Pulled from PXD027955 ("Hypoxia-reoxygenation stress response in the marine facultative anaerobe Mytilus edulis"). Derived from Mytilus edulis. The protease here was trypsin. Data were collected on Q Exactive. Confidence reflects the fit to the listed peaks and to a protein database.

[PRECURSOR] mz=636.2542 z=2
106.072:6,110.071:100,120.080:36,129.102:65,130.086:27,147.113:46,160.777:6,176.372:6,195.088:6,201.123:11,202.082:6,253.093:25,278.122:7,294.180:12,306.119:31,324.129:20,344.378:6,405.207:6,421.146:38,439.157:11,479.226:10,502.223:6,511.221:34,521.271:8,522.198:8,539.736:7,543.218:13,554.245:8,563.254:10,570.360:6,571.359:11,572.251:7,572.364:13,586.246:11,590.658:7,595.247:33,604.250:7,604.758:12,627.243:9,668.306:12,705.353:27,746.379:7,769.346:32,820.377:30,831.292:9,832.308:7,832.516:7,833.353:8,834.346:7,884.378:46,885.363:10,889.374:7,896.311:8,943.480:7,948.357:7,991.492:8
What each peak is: 110.071 H immonium, 120.080 F immonium, 129.102 y1-H2O, 130.086 y1-NH3, 147.113 y1, 294.180 y2, 306.119 b3-H2O, 324.129 b3, 421.146 b4-H2O, 439.157 b4, 511.221 y9-CH4SO++, 521.271 y5-CH4SO, 522.198 b5-H2O, 543.218 y9++, 604.250 precursor-CH4SO++, 627.243 precursor-H2O++, 668.306 y6-CH4SO, 831.292 b8, 833.353 y7, 884.378 y8-CH4SO
Potential peptides:
#1 EGHDTM[Oxidation]SGM[Oxidation]FK, 99%
Formula: C51H78N14O20S2 | Error: -1.6 ppm | Intensity explained: 58% | Cleavages seen: 6 of 10 | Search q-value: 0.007 | Protein: SLC25A23S (MEDL_18831, A0A8S3RCR9) | Location: 413-423 | Protein's organism: Mytilus edulis | Neutral mass: 1270.494 Da